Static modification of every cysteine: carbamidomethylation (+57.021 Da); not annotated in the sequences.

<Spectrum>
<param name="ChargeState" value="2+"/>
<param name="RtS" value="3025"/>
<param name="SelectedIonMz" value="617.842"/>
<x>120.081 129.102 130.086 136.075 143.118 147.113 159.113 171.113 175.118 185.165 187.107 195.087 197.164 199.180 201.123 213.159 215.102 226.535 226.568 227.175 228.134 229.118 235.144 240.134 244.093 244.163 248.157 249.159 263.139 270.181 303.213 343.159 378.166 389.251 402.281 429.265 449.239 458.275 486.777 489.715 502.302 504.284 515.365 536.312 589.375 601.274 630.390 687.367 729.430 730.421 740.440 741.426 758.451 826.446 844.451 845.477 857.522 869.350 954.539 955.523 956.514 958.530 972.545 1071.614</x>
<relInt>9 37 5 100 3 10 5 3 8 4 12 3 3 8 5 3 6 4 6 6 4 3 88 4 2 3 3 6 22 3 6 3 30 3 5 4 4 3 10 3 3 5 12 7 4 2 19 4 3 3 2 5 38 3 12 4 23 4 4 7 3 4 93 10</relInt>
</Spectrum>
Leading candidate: YVDVQDIVRK (prob. 99%)
Chemical formula: C55H91N15O17
Monoisotopic mass: 1233.6717 Da
Intensity explained: 80%
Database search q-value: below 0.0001
From protein: S-adenosylmethionine synthase (metK, H9UAG0)
Protein positions: 61-70
Taxon: Fervidobacterium pennivorans
Precursor neutral mass: 1233.669 Da
Fragment ions:
147.113  y1 +K
303.213  y2 +R
402.281  y3 +V
515.365  y4 +I
630.390  y5 +D
758.451  y6 +Q
857.522  y7 +V
429.265  y7^2
972.545  y8 +D
486.777  y8^2
1071.614  y9 +V
536.312  y9^2
263.139  b2 +YV
378.166  b3 +D
129.102  y1-H2O
130.086  y1-NH3
740.440  y6-H2O
741.426  y6-NH3
954.539  y8-H2O
955.523  y8-NH3
235.144  a2
185.165  internal-IV-CO
187.107  internal-VD-CO
201.123  internal-DI-CO
213.159  internal-IV
215.102  internal-VD
228.134  internal-VQ
229.118  internal-DI
244.093  internal-QD
343.159  internal-DVQ
136.075  imm(Y)

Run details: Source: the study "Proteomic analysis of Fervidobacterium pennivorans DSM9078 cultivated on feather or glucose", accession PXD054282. Material from Fervidobacterium pennivorans DSM 9078 was analysed. Recorded for this sample: strain: DSM 9078; genome: CP003260. The enzyme used for digestion was trypsin. The mass spectrometer was Orbitrap Exploris 480.